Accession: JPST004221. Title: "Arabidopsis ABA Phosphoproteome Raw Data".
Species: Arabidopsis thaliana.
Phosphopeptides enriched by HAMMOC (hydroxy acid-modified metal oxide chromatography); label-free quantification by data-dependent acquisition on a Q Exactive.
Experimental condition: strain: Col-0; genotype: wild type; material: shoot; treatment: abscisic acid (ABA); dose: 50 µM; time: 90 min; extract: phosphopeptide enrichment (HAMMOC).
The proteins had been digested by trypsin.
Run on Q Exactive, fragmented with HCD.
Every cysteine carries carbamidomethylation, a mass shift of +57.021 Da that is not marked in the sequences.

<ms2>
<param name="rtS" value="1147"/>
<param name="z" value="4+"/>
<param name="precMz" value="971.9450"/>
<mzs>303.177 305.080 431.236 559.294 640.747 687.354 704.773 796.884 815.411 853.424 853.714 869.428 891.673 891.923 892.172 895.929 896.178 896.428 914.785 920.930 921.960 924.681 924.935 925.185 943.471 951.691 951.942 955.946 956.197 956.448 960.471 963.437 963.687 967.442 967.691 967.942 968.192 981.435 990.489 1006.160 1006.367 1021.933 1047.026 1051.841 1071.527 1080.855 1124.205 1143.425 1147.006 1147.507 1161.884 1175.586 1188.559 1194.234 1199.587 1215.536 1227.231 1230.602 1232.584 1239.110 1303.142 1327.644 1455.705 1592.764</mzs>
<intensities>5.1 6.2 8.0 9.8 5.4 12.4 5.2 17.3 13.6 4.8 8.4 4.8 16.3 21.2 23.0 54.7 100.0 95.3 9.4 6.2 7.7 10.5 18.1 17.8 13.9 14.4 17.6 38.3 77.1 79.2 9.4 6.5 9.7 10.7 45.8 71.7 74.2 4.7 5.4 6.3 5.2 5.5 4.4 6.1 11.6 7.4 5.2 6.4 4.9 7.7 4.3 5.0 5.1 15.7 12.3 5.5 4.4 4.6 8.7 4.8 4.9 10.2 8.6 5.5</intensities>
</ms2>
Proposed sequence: (ac)-M(ox)DPNESHHHHQQQQLHHLHQQQQQQQQQQR (very high)
Theoretical neutral mass: 3883.7555 Da | Share of listed intensity explained: 87% | Backbone bonds with an ion: 25 of 29 | Neutral mass: 3883.751 Da
Peak assignments:
y2	303.177
b2	305.080
y3	431.236
y4	559.294
b10^2+	640.747
y5	687.354
b11^2+	704.773
y12^2+	796.884
y6	815.411
y13^2+	853.424
y28^4+	895.929
y28^4+ iso1	896.178
y28^4+ iso2	896.428
y21^3+	914.785
y14^2+	921.960
y29^4+	924.681
y29^4+ iso1	924.935
y29^4+ iso2	925.185
y7	943.471
precursor-CH4SO^4+	955.946
precursor-CH4SO^4+ iso1	956.197
precursor-CH4SO^4+ iso2	956.448
y22^3+	960.471
precursor-H2O^4+	967.442
precursor-NH3^4+	967.691
precursor-NH3^4+ iso1	967.942
precursor-NH3^4+ iso2	968.192
b23^3+	981.435
y15^2+	990.489
y23^3+	1006.160
b8	1006.367
b16^2+	1021.933
y16^2+	1047.026
y24^3+	1051.841
y8	1071.527
y25^3+	1080.855
b9	1143.425
b18^2+	1147.006
b18^2+ iso1	1147.507
y27^3+	1161.884
y28^3+	1194.234
y9	1199.587
b19^2+	1215.536
y19-NH3^2+	1230.602
y29^3+	1232.584
y19^2+	1239.110
y20^2+	1303.142
y10	1327.644
y11	1455.705
y12	1592.764